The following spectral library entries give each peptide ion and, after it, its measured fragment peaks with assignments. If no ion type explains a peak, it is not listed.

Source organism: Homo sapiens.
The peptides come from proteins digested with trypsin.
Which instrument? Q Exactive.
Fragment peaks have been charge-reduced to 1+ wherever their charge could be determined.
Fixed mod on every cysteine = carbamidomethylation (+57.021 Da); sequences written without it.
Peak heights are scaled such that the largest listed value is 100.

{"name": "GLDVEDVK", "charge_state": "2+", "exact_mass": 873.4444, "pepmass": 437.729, "mz_values": [129.102, 130.086, 143.118, 147.113, 171.113, 187.108, 215.102, 228.170, 229.119, 245.076, 246.181, 286.140, 344.144, 361.208, 459.171, 472.241, 490.250, 589.319, 686.333, 687.321, 704.346], "intensity_values": [5, 2, 100, 7, 21, 9, 6, 2, 3, 2, 21, 10, 5, 5, 18, 2, 11, 16, 3, 2, 82], "ion": ["y1-H2O", "y1-NH3", "a2", "y1", "b2", "internal DV-CO", "internal DV", "y2-H2O", "internal LD", "internal ED", "y2", "b3", "internal DVE", "y3", "internal DVED", "y4-H2O", "y4", "y5", "y6-H2O", "y6-NH3", "y6"]}
Confidence in the match: confident

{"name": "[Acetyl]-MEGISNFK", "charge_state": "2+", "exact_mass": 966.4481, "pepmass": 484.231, "mz_values": [102.055, 104.053, 120.081, 146.063, 174.058, 294.180, 360.120, 495.254, 665.355, 794.400], "intensity_values": [19, 31, 22, 88, 72, 22, 14, 100, 85, 77], "ion": ["imm E", "imm M", "imm F", "a1", "b1", "y2", "b3", "y4", "y6", "y7"]}
Confidence in the match: confident